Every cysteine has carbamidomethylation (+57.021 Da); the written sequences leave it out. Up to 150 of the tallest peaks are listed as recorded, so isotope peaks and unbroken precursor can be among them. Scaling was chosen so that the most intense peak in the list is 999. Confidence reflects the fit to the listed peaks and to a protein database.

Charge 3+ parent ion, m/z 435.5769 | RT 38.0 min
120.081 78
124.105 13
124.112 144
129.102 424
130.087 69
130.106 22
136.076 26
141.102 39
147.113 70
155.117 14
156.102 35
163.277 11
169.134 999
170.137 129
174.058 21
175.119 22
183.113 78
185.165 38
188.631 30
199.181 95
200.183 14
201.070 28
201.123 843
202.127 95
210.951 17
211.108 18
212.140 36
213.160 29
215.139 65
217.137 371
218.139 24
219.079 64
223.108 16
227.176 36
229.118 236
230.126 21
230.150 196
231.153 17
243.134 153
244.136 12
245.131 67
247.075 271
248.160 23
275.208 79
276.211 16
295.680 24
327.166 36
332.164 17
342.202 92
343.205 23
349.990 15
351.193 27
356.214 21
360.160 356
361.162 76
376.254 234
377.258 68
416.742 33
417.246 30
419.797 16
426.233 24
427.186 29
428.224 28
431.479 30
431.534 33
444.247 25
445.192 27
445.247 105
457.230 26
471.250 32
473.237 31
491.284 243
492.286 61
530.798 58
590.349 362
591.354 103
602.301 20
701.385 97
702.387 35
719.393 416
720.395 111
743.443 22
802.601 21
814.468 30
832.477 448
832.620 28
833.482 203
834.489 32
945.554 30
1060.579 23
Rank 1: LMDILEVDTKK [99%]
PTMs: none
Molecular formula: C57H101N13O19S
Monoisotopic mass: 1303.7057 Da
Precursor error: +2.4 ppm
Protein match: Delta(24)-sterol reductase (DHCR24, Q15392)
Protein positions: 118-128
Organism: Homo sapiens
Labelled peaks: 147.113 = y1 | 275.208 = y2 | 376.254 = y3 | 188.631 = y3^2+ | 491.284 = y4 | 590.349 = y5 | 295.680 = y5^2+ | 719.393 = y6 | 832.477 = y7 | 416.742 = y7^2+ | 945.554 = y8 | 1060.579 = y9 | 530.798 = y9^2+ | 245.131 = b2 | 360.160 = b3 | 129.102 = y1-H2O | 130.087 = y1-NH3 | 701.385 = y6-H2O | 351.193 = y6-H2O^2+ | 814.468 = y7-H2O | 217.137 = a2 | 332.164 = a3 | 342.202 = int DIL | 444.247 = int VDTK | 445.192 = int EVDT | 457.230 = int LEVD | 130.106 = y1-H2O iso1 | 218.139 = a2 iso1 | 276.211 = y2 iso1 | 343.205 = int DIL iso1 | 361.162 = b3 iso1 | 377.258 = y3 iso1 | 417.246 = y7^2+ iso1 | 492.286 = y4 iso1 | 591.354 = y5 iso1 | 702.387 = y6-H2O iso1 | 720.395 = y6 iso1 | 833.482 = y7 iso1 | 834.489 = y7 iso2

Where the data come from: The sample material stems from Homo sapiens. Peptides were fragmented with HCD.